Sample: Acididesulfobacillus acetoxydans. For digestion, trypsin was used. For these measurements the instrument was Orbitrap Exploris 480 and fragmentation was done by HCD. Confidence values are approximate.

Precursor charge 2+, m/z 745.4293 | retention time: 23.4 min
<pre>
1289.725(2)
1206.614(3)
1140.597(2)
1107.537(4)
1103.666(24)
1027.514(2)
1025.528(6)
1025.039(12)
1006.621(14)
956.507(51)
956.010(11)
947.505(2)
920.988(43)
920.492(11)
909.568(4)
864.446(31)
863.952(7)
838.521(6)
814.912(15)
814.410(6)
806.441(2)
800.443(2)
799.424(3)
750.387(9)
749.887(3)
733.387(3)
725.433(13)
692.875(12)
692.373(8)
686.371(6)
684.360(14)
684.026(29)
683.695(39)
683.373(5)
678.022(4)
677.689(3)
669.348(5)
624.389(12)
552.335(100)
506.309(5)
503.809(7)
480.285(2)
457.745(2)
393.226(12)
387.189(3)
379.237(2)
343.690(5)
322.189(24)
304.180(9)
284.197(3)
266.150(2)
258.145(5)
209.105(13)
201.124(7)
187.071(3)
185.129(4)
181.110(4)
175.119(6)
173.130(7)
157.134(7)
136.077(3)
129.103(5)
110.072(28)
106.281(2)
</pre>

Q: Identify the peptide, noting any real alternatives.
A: SLGEPPAITPAPAIR
How sure: 99%

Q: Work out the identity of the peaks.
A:
175.119,y1
624.389,y6
725.433,y7
838.521,y8
909.568,y9
1006.621,y10
503.809,y10^2+
1103.666,y11
552.335,y11^2+
1289.725,y13
201.124,b2
258.145,b3
387.189,b4
173.130,a2
266.150,int(PPA)
379.237,int(PPAI)
480.285,int(PPAIT)
Probable second peptide in the scan: AIHALVEDQVLEVEPGRNSR, 3+, precursor 744.73. Ions: b2 185.129, b3 322.189, b4 393.226, b5 506.309, y6 686.371